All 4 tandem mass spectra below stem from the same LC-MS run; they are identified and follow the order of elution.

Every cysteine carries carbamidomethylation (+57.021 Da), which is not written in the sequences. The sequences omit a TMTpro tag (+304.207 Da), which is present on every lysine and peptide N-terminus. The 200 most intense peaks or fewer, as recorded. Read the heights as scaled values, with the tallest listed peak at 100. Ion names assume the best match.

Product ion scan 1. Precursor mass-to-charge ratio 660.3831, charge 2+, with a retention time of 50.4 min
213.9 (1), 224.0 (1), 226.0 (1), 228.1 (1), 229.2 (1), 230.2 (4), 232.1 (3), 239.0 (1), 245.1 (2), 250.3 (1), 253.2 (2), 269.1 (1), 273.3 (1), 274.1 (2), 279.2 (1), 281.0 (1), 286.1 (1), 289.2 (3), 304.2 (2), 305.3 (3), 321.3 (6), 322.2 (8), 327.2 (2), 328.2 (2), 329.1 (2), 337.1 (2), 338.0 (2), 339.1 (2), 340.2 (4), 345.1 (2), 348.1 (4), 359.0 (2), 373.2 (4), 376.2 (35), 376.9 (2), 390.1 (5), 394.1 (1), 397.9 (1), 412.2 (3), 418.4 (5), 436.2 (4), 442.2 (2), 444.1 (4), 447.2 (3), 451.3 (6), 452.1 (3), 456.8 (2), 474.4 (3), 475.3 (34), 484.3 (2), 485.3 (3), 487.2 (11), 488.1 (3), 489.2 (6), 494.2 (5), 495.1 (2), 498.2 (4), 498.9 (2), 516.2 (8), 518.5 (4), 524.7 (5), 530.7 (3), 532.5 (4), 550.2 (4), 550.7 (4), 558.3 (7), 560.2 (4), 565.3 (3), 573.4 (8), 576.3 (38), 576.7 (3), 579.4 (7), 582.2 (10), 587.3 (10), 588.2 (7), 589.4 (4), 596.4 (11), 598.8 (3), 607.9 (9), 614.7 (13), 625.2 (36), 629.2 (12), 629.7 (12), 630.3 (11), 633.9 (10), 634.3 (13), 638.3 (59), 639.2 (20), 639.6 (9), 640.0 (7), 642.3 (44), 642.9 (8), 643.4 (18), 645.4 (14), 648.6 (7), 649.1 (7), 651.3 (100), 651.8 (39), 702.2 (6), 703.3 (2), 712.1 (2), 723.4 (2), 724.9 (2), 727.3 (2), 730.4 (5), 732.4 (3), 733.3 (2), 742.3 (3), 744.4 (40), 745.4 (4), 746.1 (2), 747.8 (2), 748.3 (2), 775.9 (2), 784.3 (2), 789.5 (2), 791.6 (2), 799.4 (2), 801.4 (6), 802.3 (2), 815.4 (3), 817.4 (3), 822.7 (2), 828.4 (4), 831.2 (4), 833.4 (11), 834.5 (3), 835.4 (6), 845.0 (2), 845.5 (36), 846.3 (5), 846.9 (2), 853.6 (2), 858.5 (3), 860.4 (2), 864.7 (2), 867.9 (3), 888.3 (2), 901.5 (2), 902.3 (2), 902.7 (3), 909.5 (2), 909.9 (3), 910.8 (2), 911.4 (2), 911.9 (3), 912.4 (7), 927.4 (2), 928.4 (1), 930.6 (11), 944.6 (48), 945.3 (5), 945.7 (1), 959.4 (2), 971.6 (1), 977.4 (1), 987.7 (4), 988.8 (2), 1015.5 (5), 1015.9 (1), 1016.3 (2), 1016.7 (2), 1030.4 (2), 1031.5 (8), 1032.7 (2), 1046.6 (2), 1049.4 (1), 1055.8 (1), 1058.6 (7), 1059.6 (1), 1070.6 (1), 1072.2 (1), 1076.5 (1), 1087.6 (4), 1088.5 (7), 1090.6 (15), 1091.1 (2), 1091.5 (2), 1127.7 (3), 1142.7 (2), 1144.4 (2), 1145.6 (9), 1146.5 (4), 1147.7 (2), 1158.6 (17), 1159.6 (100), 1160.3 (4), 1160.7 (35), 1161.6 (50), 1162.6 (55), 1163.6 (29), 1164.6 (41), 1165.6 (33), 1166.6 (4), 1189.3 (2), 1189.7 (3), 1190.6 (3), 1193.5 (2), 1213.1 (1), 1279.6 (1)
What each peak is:
390.1,y4
744.4,y8
845.5,y9 +T
944.6,y10 +V
376.2,b1 +A
475.3,b2 +V
576.3,b3 +T
730.4,b5 +PG
817.4,b6 +S
930.6,b7 +L
987.7,b8 +G
1058.6,b9 +A
1145.6,b10 +S
485.3,y5-H2O
629.2,y7-H2O
558.3,b3-H2O
1127.7,b10-H2O
447.2,a2
645.4,a4
651.3,precursor-H2O++
745.4,y8 M+1
846.3,y9 M+1
988.8,b8 M+1
1059.6,b9 M+1
1146.5,b10 M+1
Candidate: AVTPGSLGASR - 0.99

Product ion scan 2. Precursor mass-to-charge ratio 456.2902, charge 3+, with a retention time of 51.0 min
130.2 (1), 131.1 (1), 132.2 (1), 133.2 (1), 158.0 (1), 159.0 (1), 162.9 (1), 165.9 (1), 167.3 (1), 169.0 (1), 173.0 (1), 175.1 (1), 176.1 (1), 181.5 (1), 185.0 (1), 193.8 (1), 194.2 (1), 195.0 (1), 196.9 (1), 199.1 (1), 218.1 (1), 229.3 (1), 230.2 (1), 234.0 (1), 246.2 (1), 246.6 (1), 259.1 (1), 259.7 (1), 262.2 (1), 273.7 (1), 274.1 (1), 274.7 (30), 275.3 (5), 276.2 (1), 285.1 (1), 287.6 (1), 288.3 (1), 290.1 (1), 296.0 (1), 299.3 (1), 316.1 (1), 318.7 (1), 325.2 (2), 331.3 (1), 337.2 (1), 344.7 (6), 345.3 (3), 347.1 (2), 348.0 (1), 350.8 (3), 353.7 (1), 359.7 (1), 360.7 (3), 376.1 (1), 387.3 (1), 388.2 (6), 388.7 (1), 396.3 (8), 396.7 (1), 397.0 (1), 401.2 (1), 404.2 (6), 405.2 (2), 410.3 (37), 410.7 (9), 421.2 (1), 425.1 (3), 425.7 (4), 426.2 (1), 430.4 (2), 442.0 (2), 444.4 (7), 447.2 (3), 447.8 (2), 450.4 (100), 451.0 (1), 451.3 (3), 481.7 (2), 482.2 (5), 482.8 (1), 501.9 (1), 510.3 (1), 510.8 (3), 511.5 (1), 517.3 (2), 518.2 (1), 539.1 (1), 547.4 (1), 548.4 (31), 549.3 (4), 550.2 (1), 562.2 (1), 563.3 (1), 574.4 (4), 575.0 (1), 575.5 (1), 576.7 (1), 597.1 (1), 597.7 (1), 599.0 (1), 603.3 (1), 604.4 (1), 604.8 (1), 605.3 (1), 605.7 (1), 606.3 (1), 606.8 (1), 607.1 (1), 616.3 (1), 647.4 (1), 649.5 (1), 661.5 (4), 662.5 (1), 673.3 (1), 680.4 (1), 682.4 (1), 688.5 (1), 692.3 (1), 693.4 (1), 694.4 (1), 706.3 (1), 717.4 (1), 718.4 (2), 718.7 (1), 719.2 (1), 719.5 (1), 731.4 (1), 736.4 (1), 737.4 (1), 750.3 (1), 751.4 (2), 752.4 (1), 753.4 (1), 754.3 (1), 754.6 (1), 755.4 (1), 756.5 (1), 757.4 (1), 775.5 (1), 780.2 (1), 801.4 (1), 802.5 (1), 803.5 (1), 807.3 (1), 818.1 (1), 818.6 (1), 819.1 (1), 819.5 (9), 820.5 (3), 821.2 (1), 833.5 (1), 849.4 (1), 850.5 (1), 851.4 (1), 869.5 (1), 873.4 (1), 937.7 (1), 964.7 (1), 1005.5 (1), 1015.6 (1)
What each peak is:
548.4,y2 +PK
274.7,y2++
574.4,b3 +AVV
661.5,b4 +S
718.4,b5 +G
819.5,b6 +T
410.3,b6++
344.7,y4-H2O++
350.8,b5-H2O++
450.4,precursor-H2O+++
549.3,y2 M+1
662.5,b4 M+1
820.5,b6 M+1
Candidate: AVVSGTPK - 0.99

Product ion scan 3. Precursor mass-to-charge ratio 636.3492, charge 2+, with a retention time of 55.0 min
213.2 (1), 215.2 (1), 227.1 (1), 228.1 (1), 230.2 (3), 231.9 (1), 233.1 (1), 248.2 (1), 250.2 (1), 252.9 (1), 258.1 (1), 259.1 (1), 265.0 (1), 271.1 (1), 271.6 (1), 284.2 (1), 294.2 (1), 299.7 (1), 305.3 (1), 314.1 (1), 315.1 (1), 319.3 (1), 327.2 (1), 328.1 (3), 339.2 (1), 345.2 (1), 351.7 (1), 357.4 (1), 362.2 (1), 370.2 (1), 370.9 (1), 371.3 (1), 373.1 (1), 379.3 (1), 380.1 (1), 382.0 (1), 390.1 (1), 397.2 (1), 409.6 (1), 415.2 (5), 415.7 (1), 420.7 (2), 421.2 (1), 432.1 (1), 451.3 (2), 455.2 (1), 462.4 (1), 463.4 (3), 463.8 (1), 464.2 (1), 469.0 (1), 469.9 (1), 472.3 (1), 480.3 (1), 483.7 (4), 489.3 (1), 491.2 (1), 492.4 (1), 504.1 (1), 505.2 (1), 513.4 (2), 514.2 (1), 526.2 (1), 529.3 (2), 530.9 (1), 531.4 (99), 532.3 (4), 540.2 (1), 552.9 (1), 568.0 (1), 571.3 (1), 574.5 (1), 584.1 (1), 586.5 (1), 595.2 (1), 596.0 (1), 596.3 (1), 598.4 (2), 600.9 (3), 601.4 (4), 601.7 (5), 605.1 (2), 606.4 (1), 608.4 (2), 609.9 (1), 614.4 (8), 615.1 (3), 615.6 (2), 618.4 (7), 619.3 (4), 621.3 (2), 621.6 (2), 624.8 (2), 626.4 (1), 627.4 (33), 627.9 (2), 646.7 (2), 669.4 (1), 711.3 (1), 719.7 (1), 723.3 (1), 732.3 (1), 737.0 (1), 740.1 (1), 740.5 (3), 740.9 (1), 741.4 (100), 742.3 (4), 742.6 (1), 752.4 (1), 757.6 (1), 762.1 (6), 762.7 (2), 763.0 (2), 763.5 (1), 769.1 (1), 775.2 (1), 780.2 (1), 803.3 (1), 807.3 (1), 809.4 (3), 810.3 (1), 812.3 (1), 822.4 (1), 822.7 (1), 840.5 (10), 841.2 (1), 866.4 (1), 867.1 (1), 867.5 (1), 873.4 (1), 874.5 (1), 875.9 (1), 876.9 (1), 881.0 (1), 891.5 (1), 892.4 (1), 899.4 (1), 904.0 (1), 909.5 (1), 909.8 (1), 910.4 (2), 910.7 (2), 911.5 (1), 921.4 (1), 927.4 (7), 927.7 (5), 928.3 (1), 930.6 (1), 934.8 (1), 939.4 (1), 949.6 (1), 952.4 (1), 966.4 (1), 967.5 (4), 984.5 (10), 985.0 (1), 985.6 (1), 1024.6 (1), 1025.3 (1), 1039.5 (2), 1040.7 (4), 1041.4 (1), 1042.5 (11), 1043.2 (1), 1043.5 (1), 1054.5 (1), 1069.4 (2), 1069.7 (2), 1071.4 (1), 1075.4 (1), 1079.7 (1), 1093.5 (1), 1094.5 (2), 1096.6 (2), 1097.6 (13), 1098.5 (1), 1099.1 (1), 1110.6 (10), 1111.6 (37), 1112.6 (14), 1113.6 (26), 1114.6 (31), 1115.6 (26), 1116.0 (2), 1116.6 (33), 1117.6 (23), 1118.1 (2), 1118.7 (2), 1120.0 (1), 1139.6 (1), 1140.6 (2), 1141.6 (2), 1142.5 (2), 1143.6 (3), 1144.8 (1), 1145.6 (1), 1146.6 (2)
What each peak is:
531.4,y5
809.4,y7 +YD
463.4,b2 +GT
741.4,b4 +YD
840.5,b5 +V
927.4,b6 +S
984.5,b7 +G
1097.6,b8 +L
415.2,y4-NH3
967.5,b7-NH3
627.4,precursor-H2O++
532.3,y5 M+1
742.3,b4 M+1
810.3,y7 M+1
1098.5,b8 M+1
Candidate: GTYDVSGLR - 0.99

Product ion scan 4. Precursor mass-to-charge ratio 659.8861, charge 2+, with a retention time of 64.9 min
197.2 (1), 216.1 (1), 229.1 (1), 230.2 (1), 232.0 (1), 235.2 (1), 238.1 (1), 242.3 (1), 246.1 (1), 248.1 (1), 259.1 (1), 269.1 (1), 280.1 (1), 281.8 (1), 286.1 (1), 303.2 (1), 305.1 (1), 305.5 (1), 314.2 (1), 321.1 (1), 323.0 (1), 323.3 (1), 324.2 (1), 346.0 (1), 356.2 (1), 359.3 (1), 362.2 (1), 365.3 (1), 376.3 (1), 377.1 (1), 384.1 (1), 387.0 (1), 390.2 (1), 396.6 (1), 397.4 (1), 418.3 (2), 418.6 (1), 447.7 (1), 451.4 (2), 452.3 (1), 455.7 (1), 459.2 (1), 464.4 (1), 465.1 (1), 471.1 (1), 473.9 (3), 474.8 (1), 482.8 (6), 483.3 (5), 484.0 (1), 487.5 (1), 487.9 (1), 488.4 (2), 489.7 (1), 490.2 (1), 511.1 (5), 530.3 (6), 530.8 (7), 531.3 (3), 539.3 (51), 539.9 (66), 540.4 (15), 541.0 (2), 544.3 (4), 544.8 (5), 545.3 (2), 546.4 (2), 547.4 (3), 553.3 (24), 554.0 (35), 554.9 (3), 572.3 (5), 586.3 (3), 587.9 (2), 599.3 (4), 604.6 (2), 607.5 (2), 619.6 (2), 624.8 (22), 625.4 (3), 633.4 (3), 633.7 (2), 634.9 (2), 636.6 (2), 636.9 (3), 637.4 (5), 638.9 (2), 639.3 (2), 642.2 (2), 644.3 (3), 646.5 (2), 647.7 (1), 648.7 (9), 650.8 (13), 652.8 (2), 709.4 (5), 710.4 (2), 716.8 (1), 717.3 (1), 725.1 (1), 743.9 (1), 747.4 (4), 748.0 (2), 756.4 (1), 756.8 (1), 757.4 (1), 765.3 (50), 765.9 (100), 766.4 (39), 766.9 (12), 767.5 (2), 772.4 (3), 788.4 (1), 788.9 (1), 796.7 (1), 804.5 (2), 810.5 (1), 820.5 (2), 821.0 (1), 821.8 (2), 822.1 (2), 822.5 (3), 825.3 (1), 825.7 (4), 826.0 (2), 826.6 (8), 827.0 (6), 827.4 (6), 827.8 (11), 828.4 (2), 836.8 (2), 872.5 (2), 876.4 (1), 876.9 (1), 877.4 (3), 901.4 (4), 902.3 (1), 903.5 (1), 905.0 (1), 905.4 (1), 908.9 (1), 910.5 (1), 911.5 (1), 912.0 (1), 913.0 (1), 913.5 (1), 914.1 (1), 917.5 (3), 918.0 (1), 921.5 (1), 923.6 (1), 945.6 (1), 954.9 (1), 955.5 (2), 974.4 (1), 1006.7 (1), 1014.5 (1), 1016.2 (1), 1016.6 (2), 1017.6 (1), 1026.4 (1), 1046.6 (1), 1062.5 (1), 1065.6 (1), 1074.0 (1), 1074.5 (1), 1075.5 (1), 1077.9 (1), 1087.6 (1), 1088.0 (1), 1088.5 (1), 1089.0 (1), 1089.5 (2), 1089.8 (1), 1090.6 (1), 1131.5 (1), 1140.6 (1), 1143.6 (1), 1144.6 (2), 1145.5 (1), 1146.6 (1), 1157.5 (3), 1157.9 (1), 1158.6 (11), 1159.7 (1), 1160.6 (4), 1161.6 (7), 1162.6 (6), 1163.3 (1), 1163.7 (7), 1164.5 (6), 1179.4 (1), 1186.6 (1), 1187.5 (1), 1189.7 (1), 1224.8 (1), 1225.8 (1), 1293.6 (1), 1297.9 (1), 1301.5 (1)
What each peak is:
572.3,y6
772.4,y8 +AE
901.4,y9 +E
451.4,y9++
418.3,b1 +L
547.4,b2 +E
747.4,b4 +AE
917.5,b6 +GL
1016.6,b7 +V
650.8,precursor-H2O++
902.3,y9 M+1
1017.6,b7 M+1
Candidate: LEAEGLVAGR - 0.90

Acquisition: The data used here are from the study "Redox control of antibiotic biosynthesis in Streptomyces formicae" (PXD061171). Sample source (organism): Streptomyces formicae. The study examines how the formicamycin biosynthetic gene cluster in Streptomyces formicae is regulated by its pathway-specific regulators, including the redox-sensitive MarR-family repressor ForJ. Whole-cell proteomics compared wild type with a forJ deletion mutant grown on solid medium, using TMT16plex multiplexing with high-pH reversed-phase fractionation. Conditions of this sample: material: whole-cell biomass; medium: SFM agar; time: 5 days growth. Digest: trypsin. Instrument: Orbitrap Eclipse (fragmentation by CID). Fragment tolerance: 0.5 m/z.